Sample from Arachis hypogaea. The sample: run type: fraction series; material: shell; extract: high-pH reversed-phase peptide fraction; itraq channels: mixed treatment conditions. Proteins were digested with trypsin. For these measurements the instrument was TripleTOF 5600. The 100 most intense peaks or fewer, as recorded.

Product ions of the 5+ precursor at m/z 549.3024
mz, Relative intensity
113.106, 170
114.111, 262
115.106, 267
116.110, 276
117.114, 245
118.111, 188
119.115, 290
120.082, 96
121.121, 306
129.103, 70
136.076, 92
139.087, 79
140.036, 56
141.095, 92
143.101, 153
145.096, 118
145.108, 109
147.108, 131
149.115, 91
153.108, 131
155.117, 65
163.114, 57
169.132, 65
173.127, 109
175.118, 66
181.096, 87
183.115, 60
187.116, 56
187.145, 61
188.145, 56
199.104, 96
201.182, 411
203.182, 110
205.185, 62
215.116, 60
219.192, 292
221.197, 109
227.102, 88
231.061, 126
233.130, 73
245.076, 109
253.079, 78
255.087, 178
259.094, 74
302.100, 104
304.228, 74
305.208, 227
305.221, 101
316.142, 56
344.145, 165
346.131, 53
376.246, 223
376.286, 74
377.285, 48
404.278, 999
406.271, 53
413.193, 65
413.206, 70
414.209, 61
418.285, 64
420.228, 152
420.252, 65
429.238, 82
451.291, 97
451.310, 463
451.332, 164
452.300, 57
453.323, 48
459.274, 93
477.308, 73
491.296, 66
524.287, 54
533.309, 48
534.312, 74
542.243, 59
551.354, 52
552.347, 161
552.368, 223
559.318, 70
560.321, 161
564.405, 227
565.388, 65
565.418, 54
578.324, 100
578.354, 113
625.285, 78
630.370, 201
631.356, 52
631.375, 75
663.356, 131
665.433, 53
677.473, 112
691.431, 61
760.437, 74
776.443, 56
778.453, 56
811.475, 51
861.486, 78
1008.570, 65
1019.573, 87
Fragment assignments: 113.106 = tag reporter, 114.111 = tag reporter, 115.106 = tag reporter, 116.110 = tag reporter, 117.114 = tag reporter, 118.111 = tag reporter, 119.115 = tag reporter, 121.121 = tag reporter, 305.208 = intact tag, 376.246 = b1, 451.310 = y1, 459.274 = b2-H2O, 477.308 = b2, 552.347 = y7-NH3 2+, 552.368 = y2, 560.321 = b3-H2O, 578.354 = b3, 665.433 = y3, 691.431 = b4, 760.437 = b5-H2O, 778.453 = b5, 861.486 = b6-H2O, 1019.573 = b8-H2O
Suggested sequence: [iTRAQ8plex]-ATTLSTASIDDAAVINDLITK[iTRAQ8plex] isolated at M+1 (prob. 50%); [iTRAQ8plex]-ATTLSTASIDDAAVIN[Deamidated]DLITK[iTRAQ8plex] (prob. 40%)
Source protein: E1 ubiquitin-activating enzyme (Ahy_A07g032472, A0A445C6Y4) | Residues: 947-967